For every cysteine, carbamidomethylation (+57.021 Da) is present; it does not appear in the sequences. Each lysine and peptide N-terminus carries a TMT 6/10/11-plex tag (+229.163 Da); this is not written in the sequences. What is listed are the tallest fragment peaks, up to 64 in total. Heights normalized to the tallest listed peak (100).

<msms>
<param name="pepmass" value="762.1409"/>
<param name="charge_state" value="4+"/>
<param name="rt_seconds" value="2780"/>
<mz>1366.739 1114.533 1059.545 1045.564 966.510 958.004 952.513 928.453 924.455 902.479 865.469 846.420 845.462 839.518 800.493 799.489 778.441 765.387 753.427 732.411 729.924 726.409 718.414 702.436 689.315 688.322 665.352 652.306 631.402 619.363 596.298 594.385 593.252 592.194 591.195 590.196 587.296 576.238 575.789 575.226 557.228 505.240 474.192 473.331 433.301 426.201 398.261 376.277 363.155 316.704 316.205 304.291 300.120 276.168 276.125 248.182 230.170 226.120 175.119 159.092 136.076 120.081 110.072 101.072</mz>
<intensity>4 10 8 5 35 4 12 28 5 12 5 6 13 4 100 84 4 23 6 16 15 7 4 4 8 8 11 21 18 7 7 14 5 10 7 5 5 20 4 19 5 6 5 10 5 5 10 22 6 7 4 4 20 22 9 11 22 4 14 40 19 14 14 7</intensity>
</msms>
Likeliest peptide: PAPVLGSTERPEPENQWYLFNDTR
Match confidence: 99%
Next best: n/a
Formula: C134[13C]4H206N35[15N]O42
Backbone bonds with an ion: 13 of 23
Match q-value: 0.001
Taxon: Rattus norvegicus
Peak identities: immonium Q 101.072; immonium F 120.081; immonium Y 136.076; immonium W 159.092; y1 175.119; intact tag 230.170; y2 276.168; b2 398.261; y4 505.240; b4 594.385; b10 2+ 619.363; y5 652.306; b12 2+ 732.411; y6 765.387; b14 2+ 845.462; b15 2+ 902.479; y7 928.453; b16-NH3 2+ 958.004; b16 2+ 966.510; b17 2+ 1059.545; y8 1114.533

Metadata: Derived from Rattus norvegicus. Recorded for this sample: material: adenohypophysis; multiplexed conditions: negative control and GnRH (gonadorelin) treated. The digestion used trypsin. Instrument: Q Exactive HF, HCD.